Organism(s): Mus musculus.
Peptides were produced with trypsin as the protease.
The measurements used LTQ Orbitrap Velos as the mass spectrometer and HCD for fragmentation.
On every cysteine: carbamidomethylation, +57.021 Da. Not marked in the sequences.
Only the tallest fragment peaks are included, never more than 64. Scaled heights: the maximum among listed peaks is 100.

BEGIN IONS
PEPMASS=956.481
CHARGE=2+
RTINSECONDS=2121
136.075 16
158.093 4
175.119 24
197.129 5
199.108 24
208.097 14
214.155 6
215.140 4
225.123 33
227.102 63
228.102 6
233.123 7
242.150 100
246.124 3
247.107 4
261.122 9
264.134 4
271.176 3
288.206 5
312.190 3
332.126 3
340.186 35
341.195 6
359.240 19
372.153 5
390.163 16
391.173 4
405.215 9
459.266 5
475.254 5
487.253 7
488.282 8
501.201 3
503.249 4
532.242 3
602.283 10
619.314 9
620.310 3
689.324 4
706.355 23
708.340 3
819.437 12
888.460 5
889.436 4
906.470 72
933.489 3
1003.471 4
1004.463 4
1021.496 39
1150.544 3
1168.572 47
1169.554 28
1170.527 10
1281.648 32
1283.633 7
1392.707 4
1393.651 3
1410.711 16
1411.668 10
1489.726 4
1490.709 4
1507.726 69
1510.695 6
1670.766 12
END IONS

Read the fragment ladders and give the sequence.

Precursor: m/z 956.481; charge: 2+; neutral mass: 1910.947 Da.

y series, C-terminal end first, starting from the mass of water plus a proton (19.018):
y1 175.119: +156.101 = R
y2 288.206: +113.087 = L/I
y3 359.240: +71.034 = A
y4 488.282: +129.042 = E
y6 706.355: +218.073 = a gap consistent with A + M(+15.99), or M + S
y7 819.437: +113.082 = L/I
y8 906.470: +87.033 = S
y9 1021.496: +115.026 = D
y10 1168.572: +147.076 = F
y11 1281.648: +113.076 = L/I
Mass difference, last y ion to MH+: 630.31 = residues not identified by this step

b-ion series, N-terminus onward, starting at 1.007 (a proton):
b2 242.150: +241.143 = a gap consistent with L/I + Q
b3 405.215: +163.065 = Y

Across the two ladders, b 405.215 to the complement of y 1281.648: 226.10 = a gap consistent with E + P

Combined: [gap 241.143]Y[gap 226.10]LFDSL[gap 218.073]EALR. These steps give only the mass of each gap. Mass does not tell L from I, so L stands for either.

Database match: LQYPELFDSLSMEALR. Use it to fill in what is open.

The gap of 241.143 is LQ, calculated 241.143.
The gap of 226.10 is PE, calculated 226.095.
The gap of 218.073 is SM, calculated 218.073.
The peptide's calculated mass is 1910.945 Da.

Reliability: 99%
Fragment ions:
Y immonium	136.075
y1-17	158.093
y1	175.119
internal PE-28	199.108
a2	214.155
b2-17	225.123
internal PE	227.102
b2	242.150
internal YP	261.122
y2-17	271.176
y2	288.206
internal MEA	332.126
internal PEL	340.186
y3	359.240
internal YPE-18	372.153
internal YPE	390.163
b3	405.215
internal PELF	487.253
y4	488.282
internal YPEL	503.249
internal PELFD	602.283
y6-17	689.324
y6	706.355
y7	819.437
y8-18	888.460
y8-17	889.436
y8	906.470
y9-17	1004.463
y9	1021.496
y10-18	1150.544
y10	1168.572
y11	1281.648
y13-18	1489.726
y13-17	1490.709